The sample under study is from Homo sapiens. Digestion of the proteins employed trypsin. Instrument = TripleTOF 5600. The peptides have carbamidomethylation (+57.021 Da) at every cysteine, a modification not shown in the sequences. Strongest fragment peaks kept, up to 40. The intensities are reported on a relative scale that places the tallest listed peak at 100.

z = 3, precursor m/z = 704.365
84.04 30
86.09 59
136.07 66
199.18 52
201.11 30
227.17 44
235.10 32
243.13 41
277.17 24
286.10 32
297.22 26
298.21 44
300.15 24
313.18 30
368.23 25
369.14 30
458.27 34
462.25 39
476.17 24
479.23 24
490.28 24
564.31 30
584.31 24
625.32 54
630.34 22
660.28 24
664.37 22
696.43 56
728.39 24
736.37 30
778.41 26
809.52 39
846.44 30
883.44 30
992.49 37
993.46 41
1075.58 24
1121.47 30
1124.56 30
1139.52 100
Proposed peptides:
* LLAIVADLYEQEQYSDLK (confidence 0.90)
Monoisotopic mass: 2110.0834 Da
Matched intensity: 33%
Protein match: Rabankyrin-5 (ANKFY1, Q9P2R3)
Protein positions: 54-71
Species: Homo sapiens
Order taken from the database: A3-D7, E10-Q13, S15-K18
Peaks accounted for:
y9 1139.52
imm(Y) 136.07
b7 696.43
y5 625.32
b2 227.17
y8-17 993.46
b8 809.52
y4 462.25
imm(E-18) 84.04